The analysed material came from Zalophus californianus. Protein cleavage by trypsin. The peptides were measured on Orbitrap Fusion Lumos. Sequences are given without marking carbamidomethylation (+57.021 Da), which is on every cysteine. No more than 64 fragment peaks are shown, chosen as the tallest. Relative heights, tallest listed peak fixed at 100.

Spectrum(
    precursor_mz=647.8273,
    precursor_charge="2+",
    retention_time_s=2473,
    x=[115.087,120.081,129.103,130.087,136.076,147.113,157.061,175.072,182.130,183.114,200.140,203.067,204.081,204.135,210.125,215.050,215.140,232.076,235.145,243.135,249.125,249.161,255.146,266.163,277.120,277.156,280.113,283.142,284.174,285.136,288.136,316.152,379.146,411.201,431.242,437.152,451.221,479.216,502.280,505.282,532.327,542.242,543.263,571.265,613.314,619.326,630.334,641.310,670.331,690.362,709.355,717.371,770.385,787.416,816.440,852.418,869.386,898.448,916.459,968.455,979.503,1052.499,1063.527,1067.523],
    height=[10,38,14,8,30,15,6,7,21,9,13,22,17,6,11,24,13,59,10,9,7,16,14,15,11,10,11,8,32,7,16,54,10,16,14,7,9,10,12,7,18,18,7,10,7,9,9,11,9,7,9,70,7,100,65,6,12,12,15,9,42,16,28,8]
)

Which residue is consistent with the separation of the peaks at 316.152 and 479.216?
It works out to 163.064, which fits tyrosine (Y) (residue mass 163.063).

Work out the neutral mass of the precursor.
1293.640 Da, which is the difference m/z − 1.00728 multiplied by 2.

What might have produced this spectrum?
SDLYVSQAFHK
Estimated confidence: confident
Not ruled out: none

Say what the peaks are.
147.113 (y1+); 284.174 (y2+); 431.242 (y3+); 502.280 (y4+); 630.334 (y5+); 717.371 (y6+); 816.440 (y7+); 979.503 (y8+); 203.067 (b2+); 316.152 (b3+); 479.216 (b4+); 129.103 (y1-H2O+); 130.087 (y1-NH3+); 266.163 (y2-H2O+); 613.314 (y5-NH3+); 175.072 (a2+); 451.221 (a4+); 120.081 (immonium F); 136.076 (immonium Y)

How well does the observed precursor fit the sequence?
A theoretical m/z of 647.8250 puts the error at +3.6 ppm.

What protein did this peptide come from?
Antithrombin-III (SERPINC1, A0A6J2EUB4), residues 393 to 403.

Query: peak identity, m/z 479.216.
That's b4+ at m/z 479.216, in other words the first 4 residues (SDLY), charge 1+.

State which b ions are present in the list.
b2, b3 and b4.